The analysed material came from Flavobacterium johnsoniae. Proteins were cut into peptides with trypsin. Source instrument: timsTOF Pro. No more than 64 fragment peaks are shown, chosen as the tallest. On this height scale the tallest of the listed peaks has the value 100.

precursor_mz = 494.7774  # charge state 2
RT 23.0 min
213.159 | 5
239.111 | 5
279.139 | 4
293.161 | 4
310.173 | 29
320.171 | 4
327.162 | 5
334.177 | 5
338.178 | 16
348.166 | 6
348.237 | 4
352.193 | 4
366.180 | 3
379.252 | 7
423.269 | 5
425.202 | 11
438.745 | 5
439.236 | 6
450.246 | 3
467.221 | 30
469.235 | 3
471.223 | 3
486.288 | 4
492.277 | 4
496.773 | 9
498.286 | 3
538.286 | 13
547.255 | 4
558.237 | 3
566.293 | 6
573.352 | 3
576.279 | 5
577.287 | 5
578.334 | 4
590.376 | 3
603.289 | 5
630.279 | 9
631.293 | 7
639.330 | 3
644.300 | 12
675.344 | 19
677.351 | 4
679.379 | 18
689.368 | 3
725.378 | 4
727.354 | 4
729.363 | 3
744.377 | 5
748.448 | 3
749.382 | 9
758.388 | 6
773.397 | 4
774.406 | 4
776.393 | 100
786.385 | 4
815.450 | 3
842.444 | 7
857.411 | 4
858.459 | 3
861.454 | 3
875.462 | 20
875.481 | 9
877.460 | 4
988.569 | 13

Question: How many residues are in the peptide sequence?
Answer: Residues: 8.

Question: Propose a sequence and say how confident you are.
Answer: IVTHLDYK
Estimated probability: 99%
Close rivals: none

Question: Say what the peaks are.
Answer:
776.393	y6
467.221	int(THLD)
310.173	y2
875.462	y7
675.344	y5
679.379	b6
338.178	y5²⁺
538.286	y4
425.202	y3
842.444	b7
758.388	y6-H2O
213.159	b2

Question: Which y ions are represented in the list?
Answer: y2, y3, y4, y5, y6 and y7.